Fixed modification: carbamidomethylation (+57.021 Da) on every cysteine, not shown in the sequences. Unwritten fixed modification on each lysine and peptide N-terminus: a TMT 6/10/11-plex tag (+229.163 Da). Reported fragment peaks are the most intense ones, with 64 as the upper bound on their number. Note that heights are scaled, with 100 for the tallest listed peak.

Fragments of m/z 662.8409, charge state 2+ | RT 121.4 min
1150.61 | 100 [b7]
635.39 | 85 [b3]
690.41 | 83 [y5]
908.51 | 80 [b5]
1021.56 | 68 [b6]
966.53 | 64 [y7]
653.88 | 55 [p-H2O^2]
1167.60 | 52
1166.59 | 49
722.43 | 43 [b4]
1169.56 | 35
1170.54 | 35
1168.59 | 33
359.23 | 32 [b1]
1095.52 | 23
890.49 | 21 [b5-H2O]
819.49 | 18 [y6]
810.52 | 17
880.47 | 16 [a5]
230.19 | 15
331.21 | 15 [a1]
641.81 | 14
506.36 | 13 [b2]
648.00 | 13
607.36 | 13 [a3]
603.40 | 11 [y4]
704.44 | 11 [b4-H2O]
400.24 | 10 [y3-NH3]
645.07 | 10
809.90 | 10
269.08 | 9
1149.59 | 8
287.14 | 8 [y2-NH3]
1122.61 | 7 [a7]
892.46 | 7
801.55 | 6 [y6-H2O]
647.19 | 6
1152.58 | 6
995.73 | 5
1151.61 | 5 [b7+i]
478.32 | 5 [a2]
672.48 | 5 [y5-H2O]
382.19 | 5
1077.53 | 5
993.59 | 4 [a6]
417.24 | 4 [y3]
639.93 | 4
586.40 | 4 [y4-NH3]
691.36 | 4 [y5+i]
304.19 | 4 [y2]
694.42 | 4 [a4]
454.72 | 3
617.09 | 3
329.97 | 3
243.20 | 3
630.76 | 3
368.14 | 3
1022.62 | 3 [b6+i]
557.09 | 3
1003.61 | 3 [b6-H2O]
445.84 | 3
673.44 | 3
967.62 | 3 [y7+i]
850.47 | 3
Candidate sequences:
1. EFESWLER	99%
Mods: only the fixed ones; Elemental formula: C58[13C]4H90N13[15N]O18; Calculated mass: 1323.6662 Da; Mass error: +0.8 ppm; Explained intensity: 67%; Bond coverage: 7 of 7; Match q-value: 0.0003; Species: Homo sapiens; Precursor neutral mass: 1323.667 Da; Stretches of unproven order: none

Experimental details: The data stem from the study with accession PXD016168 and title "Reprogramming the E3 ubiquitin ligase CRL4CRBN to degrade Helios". Sample from Homo sapiens. The sample: run type: fraction series; strain: Jurkat; material: cells; health: T-cell acute lymphoblastic leukemia cell line; time: 4 hours; tmt channels: vehicle (DMSO) x3, ALV1 1 µM, ALV2 1 µM; fraction: 7. Proteolytic enzyme: trypsin. Precursors were fragmented using CID; instrument: Orbitrap Fusion Lumos. Fragment masses are of low resolution, good to about 0.5 m/z.